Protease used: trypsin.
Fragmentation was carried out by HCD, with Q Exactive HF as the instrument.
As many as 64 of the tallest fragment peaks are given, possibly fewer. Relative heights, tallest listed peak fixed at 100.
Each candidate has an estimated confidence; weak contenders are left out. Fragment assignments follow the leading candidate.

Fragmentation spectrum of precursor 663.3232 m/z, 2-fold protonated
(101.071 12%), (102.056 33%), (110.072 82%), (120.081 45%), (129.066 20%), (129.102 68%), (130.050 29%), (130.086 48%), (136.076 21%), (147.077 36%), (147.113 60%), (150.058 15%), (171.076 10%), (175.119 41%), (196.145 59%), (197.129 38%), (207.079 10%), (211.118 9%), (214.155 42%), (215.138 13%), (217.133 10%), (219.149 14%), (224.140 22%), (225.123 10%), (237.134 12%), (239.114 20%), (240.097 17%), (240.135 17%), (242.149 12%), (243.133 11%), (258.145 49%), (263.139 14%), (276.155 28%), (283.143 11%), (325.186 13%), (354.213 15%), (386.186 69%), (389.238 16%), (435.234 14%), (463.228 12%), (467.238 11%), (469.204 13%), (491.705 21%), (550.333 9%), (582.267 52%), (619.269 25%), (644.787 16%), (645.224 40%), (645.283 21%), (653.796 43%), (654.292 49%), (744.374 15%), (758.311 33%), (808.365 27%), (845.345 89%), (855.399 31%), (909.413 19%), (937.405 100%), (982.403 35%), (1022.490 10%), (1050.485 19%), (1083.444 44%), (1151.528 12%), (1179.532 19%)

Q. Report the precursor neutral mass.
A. 1324.632 Da, obtained as 2 × (m/z − 1.00728).

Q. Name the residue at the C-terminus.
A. It is lysine (K).

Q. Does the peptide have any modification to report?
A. No, there is none to report.

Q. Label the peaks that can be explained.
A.
| m/z | ion |
|---|---|
| 147.113 | y1 +K |
| 276.155 | y2 +E |
| 389.238 | y3 +I |
| 744.374 | y6 +PEE |
| 467.238 | b3 +FYR |
| 582.267 | b4 +D |
| 808.365 | b6 +PE |
| 937.405 | b7 +E |
| 469.204 | b7²⁺ |
| 1050.485 | b8 +I |
| 1179.532 | b9 +E |
| 129.102 | y1-H2O |
| 130.086 | y1-NH3 |
| 258.145 | y2-H2O |
| 283.143 | a2 |
| 909.413 | a7 |
| 1022.490 | a8 |
| 1151.528 | a9 |
| 102.056 | imm(E) |
| 120.081 | imm(F) |
| 136.076 | imm(Y) |

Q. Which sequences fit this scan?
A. {"FYRDPEEIEK": 0.99}

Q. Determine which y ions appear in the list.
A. y1, y2, y3 and y6.

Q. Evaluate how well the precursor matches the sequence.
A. The theoretical value, m/z 663.3222, yields a relative error of +1.4 ppm.

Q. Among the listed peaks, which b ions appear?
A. b3, b4, b6, b7, b8 and b9.